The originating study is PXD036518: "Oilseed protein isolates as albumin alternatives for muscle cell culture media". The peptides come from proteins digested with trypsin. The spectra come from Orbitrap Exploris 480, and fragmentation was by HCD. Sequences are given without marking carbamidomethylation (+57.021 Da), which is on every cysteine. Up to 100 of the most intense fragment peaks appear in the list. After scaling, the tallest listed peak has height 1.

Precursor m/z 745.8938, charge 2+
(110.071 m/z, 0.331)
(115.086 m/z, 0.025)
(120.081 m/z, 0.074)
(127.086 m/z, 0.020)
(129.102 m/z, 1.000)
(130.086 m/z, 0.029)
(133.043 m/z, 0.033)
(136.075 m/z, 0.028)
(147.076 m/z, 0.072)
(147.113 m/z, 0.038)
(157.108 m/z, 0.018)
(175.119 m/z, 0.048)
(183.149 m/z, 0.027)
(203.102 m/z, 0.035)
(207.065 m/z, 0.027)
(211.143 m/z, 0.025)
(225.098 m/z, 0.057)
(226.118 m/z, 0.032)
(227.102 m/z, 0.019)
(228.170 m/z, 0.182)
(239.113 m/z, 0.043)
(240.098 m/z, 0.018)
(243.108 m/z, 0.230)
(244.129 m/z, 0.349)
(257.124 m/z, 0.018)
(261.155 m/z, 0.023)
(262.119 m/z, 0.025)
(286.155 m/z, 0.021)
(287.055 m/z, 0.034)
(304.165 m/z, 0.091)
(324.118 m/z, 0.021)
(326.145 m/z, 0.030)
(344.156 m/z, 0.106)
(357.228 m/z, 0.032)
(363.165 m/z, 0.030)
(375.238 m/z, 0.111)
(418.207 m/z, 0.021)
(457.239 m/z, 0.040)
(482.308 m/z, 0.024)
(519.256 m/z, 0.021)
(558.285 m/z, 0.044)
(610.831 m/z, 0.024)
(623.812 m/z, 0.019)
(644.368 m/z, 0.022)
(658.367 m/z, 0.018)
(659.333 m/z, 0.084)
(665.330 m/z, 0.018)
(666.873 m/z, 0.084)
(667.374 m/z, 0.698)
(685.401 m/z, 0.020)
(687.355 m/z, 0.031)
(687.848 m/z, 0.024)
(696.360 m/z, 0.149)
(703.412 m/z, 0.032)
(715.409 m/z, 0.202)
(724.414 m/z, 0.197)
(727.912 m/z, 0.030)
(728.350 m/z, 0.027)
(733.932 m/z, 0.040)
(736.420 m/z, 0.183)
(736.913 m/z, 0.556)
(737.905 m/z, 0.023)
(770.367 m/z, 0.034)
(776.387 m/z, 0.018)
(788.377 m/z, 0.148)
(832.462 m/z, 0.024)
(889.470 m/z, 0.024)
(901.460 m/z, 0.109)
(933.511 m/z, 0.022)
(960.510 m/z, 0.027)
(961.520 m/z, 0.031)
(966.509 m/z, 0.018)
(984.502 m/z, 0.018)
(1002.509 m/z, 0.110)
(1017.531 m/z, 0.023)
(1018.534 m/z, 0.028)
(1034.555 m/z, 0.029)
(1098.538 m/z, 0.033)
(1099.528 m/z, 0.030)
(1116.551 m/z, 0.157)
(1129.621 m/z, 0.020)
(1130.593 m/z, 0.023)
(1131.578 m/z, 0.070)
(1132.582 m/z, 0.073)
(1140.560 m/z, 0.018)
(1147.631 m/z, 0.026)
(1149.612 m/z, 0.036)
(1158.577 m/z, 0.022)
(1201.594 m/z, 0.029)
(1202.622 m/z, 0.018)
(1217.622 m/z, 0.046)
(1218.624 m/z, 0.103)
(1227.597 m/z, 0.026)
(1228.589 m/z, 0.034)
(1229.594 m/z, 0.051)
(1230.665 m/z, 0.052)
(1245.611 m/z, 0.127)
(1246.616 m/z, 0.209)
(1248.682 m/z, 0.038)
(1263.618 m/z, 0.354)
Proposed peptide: VKFNTIETTLTHS (99%)
Modifications: none | Elemental formula: C66H107N17O22 | Matched intensity: 37% | Bonds covered: 11 of 12 | Neutral mass: 1489.773 Da | Peptide ends: one end was not made by the enzyme | Order not shown by the fragments: H12-S13
Ions assigned: 110.071 imm H, 120.081 imm F, 211.143 b2-NH3, 225.098 y2-H2O, 228.170 b2, 243.108 y2, 326.145 y3-H2O, 344.156 y3, 357.228 b3-H2O, 363.165 internal-FNT, 375.238 b3, 457.239 y4, 558.285 y5, 659.333 y6, 685.401 b6-H2O, 687.355 y12-H2O++, 687.848 y12-NH3++, 696.360 y12++, 703.412 b6, 770.367 y7-H2O, 788.377 y7, 832.462 b7, 901.460 y8, 933.511 b8, 984.502 y9-H2O, 1002.509 y9, 1017.531 b9-NH3, 1018.534 b9-NH3 iso1, 1034.555 b9, 1098.538 y10-H2O, 1099.528 y10-NH3, 1116.551 y10, 1129.621 b10-H2O, 1147.631 b10, 1230.665 b11-H2O, 1245.611 y11-H2O, 1248.682 b11, 1263.618 y11